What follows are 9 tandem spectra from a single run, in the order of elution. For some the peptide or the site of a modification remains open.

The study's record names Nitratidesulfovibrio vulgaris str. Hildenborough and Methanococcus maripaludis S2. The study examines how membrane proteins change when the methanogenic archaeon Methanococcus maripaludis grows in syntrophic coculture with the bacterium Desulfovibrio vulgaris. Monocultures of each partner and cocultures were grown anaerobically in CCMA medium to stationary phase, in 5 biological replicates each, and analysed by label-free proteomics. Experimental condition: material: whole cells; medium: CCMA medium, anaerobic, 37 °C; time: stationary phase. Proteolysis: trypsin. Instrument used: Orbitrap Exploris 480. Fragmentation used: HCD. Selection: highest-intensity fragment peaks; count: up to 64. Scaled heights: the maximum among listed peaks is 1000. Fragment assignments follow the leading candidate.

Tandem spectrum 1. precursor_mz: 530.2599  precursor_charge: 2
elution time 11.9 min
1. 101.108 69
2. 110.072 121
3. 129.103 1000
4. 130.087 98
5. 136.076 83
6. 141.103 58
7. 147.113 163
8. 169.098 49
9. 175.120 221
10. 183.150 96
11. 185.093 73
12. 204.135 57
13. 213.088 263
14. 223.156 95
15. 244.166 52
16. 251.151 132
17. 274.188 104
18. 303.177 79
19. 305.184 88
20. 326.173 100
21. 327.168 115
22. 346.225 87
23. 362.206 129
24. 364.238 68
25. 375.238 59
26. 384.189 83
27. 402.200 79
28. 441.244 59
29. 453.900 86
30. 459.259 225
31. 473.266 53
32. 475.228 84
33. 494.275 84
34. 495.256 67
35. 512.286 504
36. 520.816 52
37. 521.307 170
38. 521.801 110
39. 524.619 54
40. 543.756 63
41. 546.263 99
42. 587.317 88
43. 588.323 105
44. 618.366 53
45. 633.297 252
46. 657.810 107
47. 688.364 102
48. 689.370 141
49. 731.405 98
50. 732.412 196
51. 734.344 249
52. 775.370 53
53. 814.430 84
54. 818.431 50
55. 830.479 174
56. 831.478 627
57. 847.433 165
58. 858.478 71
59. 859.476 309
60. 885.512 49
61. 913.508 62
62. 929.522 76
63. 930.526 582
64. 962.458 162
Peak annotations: no ion series assigned
Likeliest peptide: unknown

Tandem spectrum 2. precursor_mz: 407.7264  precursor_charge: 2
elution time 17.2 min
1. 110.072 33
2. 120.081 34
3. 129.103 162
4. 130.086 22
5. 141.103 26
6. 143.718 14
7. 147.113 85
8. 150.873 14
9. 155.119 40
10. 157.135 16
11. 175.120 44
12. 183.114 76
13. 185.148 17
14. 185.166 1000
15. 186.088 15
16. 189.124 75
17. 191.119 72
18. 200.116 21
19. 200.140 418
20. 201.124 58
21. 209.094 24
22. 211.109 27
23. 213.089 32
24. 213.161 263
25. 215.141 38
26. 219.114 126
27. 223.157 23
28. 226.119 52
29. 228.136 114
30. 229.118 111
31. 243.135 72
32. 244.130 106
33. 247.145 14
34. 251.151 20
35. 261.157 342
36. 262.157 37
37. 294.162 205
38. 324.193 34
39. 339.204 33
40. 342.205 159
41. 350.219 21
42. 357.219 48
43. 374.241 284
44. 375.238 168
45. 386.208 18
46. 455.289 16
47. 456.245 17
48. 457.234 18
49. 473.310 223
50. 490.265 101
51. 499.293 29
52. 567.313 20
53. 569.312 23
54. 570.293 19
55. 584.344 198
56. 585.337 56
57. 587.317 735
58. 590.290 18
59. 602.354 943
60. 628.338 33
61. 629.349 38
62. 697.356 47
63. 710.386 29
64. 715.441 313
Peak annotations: no ion series assigned
Likeliest peptide: no confident match

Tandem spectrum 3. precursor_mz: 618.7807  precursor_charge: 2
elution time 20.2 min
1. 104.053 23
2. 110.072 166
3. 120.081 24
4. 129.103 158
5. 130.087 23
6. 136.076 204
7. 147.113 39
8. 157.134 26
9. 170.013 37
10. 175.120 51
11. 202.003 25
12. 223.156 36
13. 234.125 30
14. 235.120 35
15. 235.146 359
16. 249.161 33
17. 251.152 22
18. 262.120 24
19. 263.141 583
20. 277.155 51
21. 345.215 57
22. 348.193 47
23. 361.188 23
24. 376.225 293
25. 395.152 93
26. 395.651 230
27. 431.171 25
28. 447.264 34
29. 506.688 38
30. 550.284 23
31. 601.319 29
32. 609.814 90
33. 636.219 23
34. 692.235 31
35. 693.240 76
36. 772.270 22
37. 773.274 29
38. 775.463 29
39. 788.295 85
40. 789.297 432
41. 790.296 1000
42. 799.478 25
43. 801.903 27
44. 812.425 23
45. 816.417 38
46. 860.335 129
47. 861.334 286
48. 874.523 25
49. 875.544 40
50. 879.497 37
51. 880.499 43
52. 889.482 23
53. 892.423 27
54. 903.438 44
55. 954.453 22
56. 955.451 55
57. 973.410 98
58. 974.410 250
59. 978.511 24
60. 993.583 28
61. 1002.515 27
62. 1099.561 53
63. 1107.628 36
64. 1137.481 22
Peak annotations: no ion series assigned
Likeliest peptide: unassigned

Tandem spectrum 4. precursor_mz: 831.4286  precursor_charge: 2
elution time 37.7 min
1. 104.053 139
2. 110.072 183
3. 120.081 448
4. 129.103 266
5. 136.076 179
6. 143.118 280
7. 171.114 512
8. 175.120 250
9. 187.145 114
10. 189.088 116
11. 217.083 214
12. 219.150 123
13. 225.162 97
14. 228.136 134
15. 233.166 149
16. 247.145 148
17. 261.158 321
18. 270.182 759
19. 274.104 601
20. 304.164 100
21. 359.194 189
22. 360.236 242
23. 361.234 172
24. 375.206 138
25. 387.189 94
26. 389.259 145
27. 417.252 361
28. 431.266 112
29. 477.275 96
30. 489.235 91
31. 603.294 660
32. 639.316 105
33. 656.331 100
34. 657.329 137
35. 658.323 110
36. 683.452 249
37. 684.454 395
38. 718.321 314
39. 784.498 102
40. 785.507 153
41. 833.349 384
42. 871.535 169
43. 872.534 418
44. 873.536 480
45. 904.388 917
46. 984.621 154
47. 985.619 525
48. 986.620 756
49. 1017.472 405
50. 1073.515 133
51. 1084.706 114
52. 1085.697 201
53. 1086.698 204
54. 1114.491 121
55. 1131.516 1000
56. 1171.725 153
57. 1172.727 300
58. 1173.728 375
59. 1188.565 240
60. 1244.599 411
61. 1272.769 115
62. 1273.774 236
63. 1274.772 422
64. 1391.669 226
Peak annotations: no ion series assigned
Likeliest peptide: not identified

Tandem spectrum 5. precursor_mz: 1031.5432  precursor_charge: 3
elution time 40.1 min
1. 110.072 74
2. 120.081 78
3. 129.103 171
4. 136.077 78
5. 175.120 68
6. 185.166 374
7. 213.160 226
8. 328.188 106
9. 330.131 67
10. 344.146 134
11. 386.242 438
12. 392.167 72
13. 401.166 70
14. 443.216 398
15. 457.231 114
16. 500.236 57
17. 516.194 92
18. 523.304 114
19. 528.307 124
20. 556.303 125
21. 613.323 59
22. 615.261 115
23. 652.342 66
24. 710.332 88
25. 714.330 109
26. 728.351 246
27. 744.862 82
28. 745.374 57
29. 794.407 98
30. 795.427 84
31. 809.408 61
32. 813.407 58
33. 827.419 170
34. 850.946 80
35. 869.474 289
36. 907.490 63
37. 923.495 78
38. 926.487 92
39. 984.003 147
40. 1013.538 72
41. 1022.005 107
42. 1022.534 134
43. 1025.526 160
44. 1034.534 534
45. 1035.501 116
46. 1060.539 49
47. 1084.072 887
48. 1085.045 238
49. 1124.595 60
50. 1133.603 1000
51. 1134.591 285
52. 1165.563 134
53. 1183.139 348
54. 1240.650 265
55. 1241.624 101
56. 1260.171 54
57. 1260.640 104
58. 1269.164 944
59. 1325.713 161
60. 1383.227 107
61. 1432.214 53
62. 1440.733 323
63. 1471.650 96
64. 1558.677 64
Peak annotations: no ion series assigned
Likeliest peptide: no confident match

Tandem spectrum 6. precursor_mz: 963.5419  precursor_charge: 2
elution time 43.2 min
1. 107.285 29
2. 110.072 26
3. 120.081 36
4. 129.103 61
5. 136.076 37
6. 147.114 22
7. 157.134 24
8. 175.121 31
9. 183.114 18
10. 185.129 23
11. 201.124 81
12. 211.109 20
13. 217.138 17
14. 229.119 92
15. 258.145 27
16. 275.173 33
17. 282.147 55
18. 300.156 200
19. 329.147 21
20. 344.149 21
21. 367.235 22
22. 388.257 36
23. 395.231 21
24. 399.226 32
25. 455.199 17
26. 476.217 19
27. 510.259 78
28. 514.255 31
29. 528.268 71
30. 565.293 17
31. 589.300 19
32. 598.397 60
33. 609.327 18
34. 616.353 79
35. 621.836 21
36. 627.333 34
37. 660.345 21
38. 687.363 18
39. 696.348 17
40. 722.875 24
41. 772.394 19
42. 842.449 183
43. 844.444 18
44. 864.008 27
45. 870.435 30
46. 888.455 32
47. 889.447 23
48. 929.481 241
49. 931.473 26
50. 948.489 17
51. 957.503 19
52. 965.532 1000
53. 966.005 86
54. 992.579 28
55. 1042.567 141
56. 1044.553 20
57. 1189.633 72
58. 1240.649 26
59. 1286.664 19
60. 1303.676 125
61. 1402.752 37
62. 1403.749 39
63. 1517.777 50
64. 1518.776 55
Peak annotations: no ion series assigned
Likeliest peptide: no confident match

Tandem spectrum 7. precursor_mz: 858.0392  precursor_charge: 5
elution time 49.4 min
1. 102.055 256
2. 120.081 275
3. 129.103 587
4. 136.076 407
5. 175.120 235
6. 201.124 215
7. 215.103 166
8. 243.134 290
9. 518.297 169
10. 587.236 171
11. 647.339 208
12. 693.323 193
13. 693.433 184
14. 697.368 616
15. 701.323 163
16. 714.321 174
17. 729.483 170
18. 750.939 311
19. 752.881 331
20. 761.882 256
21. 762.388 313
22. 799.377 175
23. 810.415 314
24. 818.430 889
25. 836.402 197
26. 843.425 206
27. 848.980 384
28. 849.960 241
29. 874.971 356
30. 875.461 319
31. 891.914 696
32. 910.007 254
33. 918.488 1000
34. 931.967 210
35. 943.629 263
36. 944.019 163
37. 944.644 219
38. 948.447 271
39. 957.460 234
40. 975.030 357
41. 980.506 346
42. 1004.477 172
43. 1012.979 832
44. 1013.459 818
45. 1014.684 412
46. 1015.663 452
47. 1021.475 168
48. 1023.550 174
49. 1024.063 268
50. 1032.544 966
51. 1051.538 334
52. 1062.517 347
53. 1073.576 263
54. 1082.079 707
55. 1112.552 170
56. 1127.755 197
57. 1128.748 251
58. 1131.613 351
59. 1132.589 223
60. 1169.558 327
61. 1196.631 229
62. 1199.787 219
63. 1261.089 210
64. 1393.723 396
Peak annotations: no ion series assigned
Likeliest peptide: not identified

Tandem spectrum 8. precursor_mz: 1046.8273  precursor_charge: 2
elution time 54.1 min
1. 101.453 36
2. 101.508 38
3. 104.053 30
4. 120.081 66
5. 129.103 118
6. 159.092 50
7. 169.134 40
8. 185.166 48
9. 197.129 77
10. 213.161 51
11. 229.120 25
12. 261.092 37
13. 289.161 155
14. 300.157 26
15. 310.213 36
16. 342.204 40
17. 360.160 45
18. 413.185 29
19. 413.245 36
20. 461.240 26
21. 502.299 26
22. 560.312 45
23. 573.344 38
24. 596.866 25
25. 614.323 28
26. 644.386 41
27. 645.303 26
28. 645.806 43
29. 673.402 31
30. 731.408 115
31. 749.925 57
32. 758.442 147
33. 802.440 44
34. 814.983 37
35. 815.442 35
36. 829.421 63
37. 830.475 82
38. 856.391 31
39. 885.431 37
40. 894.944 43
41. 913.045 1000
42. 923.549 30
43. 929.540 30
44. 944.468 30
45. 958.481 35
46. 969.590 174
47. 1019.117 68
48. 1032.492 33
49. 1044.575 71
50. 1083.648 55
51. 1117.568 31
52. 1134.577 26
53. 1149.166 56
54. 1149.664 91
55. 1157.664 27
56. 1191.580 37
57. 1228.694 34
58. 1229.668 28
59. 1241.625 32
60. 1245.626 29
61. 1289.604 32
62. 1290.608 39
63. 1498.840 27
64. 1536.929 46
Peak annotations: no ion series assigned
Likeliest peptide: none found

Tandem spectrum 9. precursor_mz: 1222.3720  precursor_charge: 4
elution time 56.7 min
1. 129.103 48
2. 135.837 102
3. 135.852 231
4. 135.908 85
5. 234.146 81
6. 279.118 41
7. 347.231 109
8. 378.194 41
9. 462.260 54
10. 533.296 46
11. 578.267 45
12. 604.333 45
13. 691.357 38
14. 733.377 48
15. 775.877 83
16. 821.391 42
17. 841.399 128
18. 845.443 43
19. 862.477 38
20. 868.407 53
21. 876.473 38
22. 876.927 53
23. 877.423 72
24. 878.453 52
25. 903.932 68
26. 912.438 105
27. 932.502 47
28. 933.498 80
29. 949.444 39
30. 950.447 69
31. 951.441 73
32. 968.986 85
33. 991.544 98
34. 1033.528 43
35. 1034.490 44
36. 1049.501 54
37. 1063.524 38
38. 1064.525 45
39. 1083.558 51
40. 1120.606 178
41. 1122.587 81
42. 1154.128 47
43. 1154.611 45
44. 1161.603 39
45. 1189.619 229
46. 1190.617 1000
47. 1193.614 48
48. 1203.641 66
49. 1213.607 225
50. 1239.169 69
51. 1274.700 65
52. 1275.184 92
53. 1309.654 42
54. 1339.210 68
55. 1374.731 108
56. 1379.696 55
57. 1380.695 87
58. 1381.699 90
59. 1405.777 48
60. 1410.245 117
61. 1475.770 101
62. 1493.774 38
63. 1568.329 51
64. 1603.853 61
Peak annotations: no ion series assigned
Likeliest peptide: not identified